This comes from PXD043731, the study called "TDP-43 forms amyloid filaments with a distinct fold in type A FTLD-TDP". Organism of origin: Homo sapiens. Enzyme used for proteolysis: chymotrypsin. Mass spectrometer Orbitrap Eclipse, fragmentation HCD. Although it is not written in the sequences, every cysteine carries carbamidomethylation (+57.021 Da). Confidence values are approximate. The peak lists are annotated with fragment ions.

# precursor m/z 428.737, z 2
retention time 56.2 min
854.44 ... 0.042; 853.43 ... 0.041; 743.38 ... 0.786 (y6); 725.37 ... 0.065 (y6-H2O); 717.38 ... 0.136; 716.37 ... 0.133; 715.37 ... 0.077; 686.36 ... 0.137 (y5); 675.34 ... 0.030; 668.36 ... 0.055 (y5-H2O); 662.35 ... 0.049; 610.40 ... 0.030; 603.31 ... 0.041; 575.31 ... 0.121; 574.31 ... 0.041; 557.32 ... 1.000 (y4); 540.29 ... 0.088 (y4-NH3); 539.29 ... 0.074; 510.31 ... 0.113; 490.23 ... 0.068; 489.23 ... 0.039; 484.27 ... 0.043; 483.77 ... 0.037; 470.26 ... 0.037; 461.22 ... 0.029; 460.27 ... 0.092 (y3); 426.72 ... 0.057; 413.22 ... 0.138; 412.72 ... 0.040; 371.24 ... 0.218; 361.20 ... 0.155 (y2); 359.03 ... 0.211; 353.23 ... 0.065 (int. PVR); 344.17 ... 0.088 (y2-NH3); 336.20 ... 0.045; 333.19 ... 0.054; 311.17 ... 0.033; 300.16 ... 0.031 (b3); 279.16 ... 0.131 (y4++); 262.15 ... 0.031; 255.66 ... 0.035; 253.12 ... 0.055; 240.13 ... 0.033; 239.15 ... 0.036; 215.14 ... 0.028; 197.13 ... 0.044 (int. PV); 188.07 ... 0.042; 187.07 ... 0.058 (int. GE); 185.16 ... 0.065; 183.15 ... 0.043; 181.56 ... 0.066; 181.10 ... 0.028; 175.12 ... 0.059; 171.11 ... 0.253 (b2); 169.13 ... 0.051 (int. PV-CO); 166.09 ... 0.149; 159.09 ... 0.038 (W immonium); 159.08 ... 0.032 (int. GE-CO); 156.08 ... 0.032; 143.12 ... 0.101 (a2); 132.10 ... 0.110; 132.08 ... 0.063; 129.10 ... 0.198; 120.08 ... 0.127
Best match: LGEPVRW
Confidence: 0.99
Other contenders: nothing close
Modified residues: none
Formula: C40H61N11O10
Bond coverage: 5 of 6
Precursor neutral mass: 855.459 Da